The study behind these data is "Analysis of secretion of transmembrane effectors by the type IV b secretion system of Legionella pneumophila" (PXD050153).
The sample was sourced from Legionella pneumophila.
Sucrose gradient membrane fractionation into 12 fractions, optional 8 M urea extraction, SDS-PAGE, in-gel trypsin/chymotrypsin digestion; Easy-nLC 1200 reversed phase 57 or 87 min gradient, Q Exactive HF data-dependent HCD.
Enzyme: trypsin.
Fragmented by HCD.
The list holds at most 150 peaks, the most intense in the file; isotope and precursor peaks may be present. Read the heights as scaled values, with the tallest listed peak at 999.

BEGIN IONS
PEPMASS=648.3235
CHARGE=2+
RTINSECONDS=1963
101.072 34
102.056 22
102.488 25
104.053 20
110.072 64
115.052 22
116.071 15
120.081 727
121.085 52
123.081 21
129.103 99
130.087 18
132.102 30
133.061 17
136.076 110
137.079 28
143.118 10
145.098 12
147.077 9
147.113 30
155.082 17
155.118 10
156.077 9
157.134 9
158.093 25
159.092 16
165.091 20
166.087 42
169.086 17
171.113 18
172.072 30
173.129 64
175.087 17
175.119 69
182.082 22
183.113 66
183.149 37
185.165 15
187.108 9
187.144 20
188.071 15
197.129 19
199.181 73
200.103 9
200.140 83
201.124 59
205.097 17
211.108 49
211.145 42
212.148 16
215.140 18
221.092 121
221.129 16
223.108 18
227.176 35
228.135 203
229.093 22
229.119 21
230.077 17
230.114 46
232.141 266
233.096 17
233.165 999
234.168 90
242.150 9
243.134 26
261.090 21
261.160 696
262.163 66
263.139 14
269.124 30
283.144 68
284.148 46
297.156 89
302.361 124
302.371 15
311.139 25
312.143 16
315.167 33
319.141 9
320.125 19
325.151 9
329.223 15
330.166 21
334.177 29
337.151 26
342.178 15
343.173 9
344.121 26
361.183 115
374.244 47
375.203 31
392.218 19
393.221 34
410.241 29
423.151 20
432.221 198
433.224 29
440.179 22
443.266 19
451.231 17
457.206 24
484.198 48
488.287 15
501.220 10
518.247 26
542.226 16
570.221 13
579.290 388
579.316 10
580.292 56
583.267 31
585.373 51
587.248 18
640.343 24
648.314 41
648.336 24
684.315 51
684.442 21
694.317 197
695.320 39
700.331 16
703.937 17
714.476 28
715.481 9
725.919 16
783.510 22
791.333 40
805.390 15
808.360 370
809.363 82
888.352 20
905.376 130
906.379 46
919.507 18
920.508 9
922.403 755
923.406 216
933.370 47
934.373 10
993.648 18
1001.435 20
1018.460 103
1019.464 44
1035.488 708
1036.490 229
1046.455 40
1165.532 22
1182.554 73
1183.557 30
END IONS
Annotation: y1 +R at 175.12 | y2 +G at 232.14 | y3 +E at 361.18 | y4 +A at 432.22 | y5 +F at 579.29 | y6 +D at 694.32 | y7 +N at 808.36 | y8 +N at 922.40 | y9 +L at 1035.49 | y9²⁺ at 518.25 | y10 +F at 1182.55 | b2 +LF at 261.16 | b3 +L at 374.24 | b4 +N at 488.29 | y1-NH3 at 158.09 | y3-H2O at 343.17 | y7-NH3 at 791.33 | y8-NH3 at 905.38 | y9-NH3 at 1018.46 | y10-NH3 at 1165.53 | y10-NH3²⁺ at 583.27 | b6-NH3 at 700.33 | a2 at 233.17 | internal-LN-CO at 200.14 | internal-LN at 228.14 | internal-NN at 229.09 | internal-ND at 230.08 | internal-LNN at 342.18 | internal-NND at 344.12 | internal-FLN at 375.20 | internal-LNND at 457.21 | immonium E at 102.06 | immonium F at 120.08 | immonium F 13C at 121.09 | a2 13C at 234.17 | b2 13C at 262.16 | y4 13C at 433.22 | y5 13C at 580.29 | y6 13C at 695.32 | y7 13C at 809.36 | y8-NH3 13C at 906.38 | y8 13C at 923.41 | y9-NH3 13C at 1019.46 | y9 13C at 1036.49 | y10 13C at 1183.56
Interpretation: LFLNNDFAEGR
Certainty: very high, 99%
Mods: none
Elemental formula: C58H86N16O18
Theoretical neutral mass: 1294.6306 Da
Error: +1.4 ppm
Matched intensity: 71%
Backbone bonds with an ion: 10 of 10
Precursor neutral mass: 1294.632 Da
Order taken from the database: none